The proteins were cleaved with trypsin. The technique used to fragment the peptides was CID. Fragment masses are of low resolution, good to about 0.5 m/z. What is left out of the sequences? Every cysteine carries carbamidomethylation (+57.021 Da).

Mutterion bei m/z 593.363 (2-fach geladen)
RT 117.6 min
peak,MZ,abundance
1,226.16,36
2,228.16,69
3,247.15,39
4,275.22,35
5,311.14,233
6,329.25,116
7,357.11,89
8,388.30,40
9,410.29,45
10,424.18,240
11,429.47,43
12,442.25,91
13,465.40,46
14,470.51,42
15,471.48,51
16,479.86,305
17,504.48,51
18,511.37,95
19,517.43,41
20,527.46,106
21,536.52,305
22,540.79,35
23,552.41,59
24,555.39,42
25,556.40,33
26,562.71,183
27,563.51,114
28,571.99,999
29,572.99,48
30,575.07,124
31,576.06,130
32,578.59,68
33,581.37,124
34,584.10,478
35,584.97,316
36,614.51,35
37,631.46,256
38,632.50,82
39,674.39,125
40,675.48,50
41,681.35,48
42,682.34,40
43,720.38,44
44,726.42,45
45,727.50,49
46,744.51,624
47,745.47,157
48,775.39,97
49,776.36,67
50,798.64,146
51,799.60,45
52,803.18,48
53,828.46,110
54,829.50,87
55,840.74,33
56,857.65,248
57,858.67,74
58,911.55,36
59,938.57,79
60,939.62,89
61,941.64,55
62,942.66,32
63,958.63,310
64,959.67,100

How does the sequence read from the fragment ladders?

The precursor appears at m/z 593.363 with charge 2+; its neutral mass is 1184.711 Da.

y ladder, read from the C-terminal end, beginning with water plus a proton (19.018):
y2 275.22: +256.20 = maybe K/Q + K/Q
y3 388.30: +113.08 = L/I
y4 517.43: +129.13 = E
y5 631.46: +114.03 = N
y6 744.51: +113.05 = L/I
y7 857.65: +113.14 = L/I
y8 958.63: +100.98 = T
Remaining mass between the last y ion and MH+: 227.09 = a gap (could be A + R, or K/Q + V, or L/I + N, in either order)

Here is the b series, read from the N-terminus and starting from a proton (1.007):
b2 228.16: +227.15 = a gap (could be A + R, or K/Q + V, or L/I + N, in either order)
b3 329.25: +101.09 = T
b4 442.25: +113.00 = L/I
b5 555.39: +113.14 = L/I
b7 798.64: +243.25 = a gap (could be D + K/Q, or E + N, or G + W, or R + S, in either order)
b8 911.55: +112.91 = L/I
Gap from the last b ion to MH+ - H2O: 256.16 = maybe K/Q + K/Q

The steps fix {227.15}TLLNEL{256.20}, where a mass stands for residues that they leave open. I and L are not distinguished.

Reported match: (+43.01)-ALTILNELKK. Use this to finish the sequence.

The gap of 227.15 is (+43.01)-AL, calculated 227.127.
The gap of 256.20 is KK, calculated 256.190.
Its calculated mass is 1184.713 Da, and the precursor gives 1184.711.

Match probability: 85%
Peak assignments:
b2: 228.16
y2: 275.22
b3-H2O: 311.14
b3: 329.25
y3: 388.30
y7 2+: 429.47
b4: 442.25
y8 2+: 479.86
y4: 517.43
a5 or y9-H2O 2+: 527.46
y9 2+: 536.52
b5: 555.39
precursor-H2O 2+: 584.10
y5-NH3: 614.51
y5: 631.46
y5 iso1: 632.50
y6-H2O: 726.42
y6-NH3: 727.50
y6: 744.51
y6 iso1: 745.47
b7: 798.64
b7 iso1: 799.60
y7: 857.65
y7 iso1: 858.67
b8: 911.55
y8-NH3: 941.64
y8-NH3 iso1: 942.66
y8: 958.63
y8 iso1: 959.67